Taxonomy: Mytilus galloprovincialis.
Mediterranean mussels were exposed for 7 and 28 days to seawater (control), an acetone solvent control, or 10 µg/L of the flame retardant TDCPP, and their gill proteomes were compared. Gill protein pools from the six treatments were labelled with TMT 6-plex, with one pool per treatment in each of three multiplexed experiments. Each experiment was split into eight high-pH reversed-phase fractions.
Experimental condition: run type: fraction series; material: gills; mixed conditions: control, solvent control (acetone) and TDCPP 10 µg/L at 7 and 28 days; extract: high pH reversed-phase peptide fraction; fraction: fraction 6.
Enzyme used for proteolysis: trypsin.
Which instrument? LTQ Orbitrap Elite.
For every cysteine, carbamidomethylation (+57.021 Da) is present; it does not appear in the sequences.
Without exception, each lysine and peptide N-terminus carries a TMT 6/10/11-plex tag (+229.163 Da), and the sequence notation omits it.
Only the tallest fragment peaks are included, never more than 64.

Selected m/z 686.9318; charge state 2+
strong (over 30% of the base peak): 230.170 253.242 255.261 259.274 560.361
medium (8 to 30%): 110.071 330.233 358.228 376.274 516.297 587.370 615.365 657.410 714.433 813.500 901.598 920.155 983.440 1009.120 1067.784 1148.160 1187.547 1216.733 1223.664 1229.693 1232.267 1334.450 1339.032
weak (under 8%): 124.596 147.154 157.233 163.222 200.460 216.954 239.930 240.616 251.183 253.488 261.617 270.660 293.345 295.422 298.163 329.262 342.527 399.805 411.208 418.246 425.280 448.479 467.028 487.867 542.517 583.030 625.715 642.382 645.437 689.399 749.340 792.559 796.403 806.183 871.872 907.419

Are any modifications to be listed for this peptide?
No modification to report.

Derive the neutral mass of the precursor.
(m/z − 1.00728) × 2 = 1371.849 Da.

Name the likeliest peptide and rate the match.
QASVVVPSK
Probability correct: 0.98
Also possible: -

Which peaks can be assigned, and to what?
cleaved tag	230.170
a1	330.233
b1	358.228
y1	376.274
b3	516.297
y3	560.361
a4	587.370
b4	615.365
b5	714.433
b6	813.500

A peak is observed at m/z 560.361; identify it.
m/z 560.361 is due to y3, that is, the last 3 residues (PSK), charge 1+.

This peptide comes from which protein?
Ras homolog gene family, member A (MGAL_10B017499, A0A8B6D9P2), residues 207 to 215.

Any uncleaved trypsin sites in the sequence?
Missed sites: 0.

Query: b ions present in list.
b1, b3, b4, b5 and b6.